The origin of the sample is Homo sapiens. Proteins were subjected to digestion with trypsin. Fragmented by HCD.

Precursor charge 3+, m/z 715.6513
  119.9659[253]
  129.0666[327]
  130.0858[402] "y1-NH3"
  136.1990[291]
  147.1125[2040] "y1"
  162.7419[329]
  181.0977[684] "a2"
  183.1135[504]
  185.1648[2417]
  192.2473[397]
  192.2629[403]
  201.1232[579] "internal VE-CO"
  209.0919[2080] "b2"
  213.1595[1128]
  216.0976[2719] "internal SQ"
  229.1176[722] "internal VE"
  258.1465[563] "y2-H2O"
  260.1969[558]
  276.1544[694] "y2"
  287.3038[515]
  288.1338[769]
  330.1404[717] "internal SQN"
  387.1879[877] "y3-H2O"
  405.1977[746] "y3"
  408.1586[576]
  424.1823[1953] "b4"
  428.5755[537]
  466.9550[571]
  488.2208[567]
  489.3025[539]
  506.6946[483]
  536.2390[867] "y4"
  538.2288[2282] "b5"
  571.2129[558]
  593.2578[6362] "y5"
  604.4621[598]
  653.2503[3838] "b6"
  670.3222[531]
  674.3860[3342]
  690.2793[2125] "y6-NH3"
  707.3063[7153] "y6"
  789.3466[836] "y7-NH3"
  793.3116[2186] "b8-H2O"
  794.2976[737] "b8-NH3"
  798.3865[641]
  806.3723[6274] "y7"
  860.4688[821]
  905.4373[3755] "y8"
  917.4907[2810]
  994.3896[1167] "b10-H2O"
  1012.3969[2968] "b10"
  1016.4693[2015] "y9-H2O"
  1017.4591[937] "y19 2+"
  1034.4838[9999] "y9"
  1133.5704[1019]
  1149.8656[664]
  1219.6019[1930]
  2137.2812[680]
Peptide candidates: {"(-17.03)-QPSQNDSANSVEVVNGMEEK": 0.99}
Mods: cyclisation to pyroglutamate on the N-terminus
Chemical formula: C86H137N25O37S
Calculated monoisotopic mass: 2143.9328 Da
Precursor error: -0.3 ppm
Explained intensity: 73%
Cleavages seen: 15 of 19
Protein's organism: Homo sapiens
Stretches of unproven order: S3-Q4, S7-S10